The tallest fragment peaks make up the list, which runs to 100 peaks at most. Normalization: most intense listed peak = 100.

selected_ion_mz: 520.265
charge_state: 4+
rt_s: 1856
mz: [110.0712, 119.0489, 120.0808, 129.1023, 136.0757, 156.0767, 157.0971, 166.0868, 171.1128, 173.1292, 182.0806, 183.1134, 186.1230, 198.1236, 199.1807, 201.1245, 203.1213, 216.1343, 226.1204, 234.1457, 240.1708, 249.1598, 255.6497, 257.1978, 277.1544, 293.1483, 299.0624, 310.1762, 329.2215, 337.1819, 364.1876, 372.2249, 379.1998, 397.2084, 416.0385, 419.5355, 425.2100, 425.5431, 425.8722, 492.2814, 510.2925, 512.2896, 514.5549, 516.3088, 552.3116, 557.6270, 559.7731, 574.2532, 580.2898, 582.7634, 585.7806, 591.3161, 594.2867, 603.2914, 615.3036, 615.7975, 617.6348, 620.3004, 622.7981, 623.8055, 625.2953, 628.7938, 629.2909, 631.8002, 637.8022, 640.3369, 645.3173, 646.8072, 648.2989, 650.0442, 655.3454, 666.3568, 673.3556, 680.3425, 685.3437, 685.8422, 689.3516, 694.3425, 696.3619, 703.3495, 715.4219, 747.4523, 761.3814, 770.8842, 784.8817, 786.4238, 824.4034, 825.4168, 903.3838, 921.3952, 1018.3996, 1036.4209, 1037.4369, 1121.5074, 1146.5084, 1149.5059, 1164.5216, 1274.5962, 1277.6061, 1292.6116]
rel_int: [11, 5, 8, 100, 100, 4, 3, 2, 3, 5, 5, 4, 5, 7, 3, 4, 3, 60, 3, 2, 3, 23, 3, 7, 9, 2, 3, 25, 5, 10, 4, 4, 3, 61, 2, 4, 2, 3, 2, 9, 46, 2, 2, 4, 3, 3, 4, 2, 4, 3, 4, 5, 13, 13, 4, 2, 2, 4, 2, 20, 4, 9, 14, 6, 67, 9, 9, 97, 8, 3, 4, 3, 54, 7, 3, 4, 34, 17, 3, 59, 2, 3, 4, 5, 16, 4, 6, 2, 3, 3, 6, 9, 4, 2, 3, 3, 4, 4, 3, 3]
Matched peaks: {"y1": 182.08, "y2": 310.18, "y3": 397.21, "y4": 510.29, "y4^2+": 255.65, "y5": 673.36, "y5^2+": 337.18, "b2": 257.20, "b2^2+": 129.10, "b3": 372.22, "b6": 645.32, "b10^2+": 559.77, "b11^2+": 603.29, "b12": 1292.61, "b12^2+": 646.81, "b13^2+": 703.35, "b14^2+": 784.88, "y2-17": 293.15, "y3-18": 379.20, "y4-18": 492.28, "y5-18": 655.35, "b2-17": 240.17, "b11-18^2+": 594.29, "b12-18": 1274.60, "b12-18^2+": 637.80, "b13-18^2+": 694.34, "int SI-28": 173.13, "int SI-18": 183.11, "int SK-18": 198.12, "int SI": 201.12, "int SK": 216.13, "int IY-28": 249.16, "int IY": 277.15, "int SIY": 364.19, "immonium Y": 136.08}
Peptide matches:
- KKDTGDTRESSSIYISKY (almost certain)
Modified residues: none | Molecular formula: C89H144N24O33 | Calculated mass: 2077.0328 Da | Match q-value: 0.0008 | From protein: UDP-glucose 6-dehydrogenase (UGDH, O60701) | Protein's organism: Homo sapiens | Stretches of unproven order: T4-D6, T7-S10

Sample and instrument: Species listed for the study: Escherichia coli and Homo sapiens. Conditions of this sample: strain: A549; material: cells. No digest: the peptides were measured without adding a protease. Fragmentation: HCD; instrument: Orbitrap Exploris 480.